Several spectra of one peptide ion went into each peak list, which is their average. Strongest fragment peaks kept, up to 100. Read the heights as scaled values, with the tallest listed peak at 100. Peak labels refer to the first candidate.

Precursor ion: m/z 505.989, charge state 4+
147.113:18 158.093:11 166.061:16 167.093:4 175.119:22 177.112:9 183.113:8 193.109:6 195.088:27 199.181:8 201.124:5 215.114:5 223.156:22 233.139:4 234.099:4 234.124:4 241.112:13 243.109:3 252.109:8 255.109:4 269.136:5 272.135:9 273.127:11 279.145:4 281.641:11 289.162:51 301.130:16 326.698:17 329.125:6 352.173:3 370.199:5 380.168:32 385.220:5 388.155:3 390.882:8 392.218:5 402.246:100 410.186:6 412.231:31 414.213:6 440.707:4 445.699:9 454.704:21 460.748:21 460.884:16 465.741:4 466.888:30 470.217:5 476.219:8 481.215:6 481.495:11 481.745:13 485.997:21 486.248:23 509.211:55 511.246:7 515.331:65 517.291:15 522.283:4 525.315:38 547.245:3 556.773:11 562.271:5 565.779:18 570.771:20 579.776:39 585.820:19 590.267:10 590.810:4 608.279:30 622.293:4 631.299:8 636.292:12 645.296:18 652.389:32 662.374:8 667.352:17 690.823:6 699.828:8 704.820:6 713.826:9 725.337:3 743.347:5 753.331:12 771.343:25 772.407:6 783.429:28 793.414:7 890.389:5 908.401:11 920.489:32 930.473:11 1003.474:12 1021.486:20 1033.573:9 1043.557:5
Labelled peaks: 158.093 [y1-17]; 167.093 [a2]; 175.119 [y1]; 195.088 [b2]; 215.114 [y2-17]; 234.099 [b3-18]; 243.109 [int GGQ]; 252.109 [b3]; 255.109 [b5^2+]; 272.135 [y3-17]; 289.162 [y3]; 326.698 [y6^2+]; 352.173 [a4]; 380.168 [b4]; 385.220 [y4-17]; 390.882 [y10^3+]; 392.218 [y7^2+]; 402.246 [y4]; 460.748 [y8^2+]; 481.215 [a5]; 481.495 [precursor-98^4+]; 481.745 [precursor-98^4+ 13C]; 509.211 [b5]; 515.331 [y5]; 517.291 [y9^2+]; 585.820 [y10^2+]; 590.267 [b6-18]; 608.279 [b6]; 652.389 [y6]; 783.429 [y7]; 920.489 [y8]; 1033.573 [y9]
Match: HGGQEVY(+79.97)HIHMHLLGGR
How sure: near certain, 99%
Mods: phosphorylation on Y7
Chemical formula: C85H130N29O25PS
Backbone bonds with an ion: 14 of 16
Taxon: Escherichia coli
Order not shown by the fragments: H1-G2

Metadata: The analysed material came from Escherichia coli. Fragment ions were generated by HCD.